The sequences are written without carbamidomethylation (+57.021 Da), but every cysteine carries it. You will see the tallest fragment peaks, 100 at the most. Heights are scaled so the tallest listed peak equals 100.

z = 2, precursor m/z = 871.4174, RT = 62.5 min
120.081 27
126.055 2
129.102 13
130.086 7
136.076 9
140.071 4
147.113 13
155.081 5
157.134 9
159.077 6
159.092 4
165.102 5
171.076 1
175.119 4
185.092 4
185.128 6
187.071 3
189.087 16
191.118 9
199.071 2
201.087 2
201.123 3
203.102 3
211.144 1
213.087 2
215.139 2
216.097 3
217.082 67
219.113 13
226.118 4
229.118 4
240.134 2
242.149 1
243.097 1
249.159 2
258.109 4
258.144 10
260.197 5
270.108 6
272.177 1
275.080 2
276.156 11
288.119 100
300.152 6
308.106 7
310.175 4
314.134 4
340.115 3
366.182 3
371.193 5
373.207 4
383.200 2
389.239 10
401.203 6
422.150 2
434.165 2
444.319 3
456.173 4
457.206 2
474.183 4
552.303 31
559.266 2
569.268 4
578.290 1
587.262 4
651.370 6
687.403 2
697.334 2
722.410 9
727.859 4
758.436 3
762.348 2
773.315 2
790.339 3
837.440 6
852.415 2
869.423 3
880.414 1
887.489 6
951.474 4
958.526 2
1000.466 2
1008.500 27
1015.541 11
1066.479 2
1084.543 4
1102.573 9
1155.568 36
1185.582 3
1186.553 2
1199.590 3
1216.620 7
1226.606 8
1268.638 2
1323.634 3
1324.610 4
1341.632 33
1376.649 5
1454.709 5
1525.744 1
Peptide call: AFFCNSGAEANEALLK
ID confidence: 0.99
Not ruled out: -
PTMs: only the fixed ones | Formula: C76H116N20O25S | Calculated mass: 1740.8141 Da | Precursor error: +3.5 ppm | Intensity explained: 19% | Cleavages seen: 12 of 15 | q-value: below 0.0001 | Protein: Acetylornithine aminotransferase (argD, P59318) | Protein positions: 115-130 | Species: Myxococcus xanthus
Assigned peaks: 147.11 [y1]; 260.20 [y2]; 444.32 [y4]; 687.40 [y6]; 758.44 [y7]; 887.49 [y8]; 958.53 [y9]; 1015.54 [y10]; 1102.57 [y11]; 1216.62 [y12]; 1376.65 [y13]; 219.11 [b2]; 366.18 [b3]; 129.10 [y1-H2O]; 130.09 [y1-NH3]; 1199.59 [y12-NH3]; 191.12 [a2]; 120.08 [imm(F)]

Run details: Sample organism: Myxococcus xanthus DK 1622. Sample details: strain: DK1622 derivative. Protease used: trypsin. The measurements were made on Q Exactive.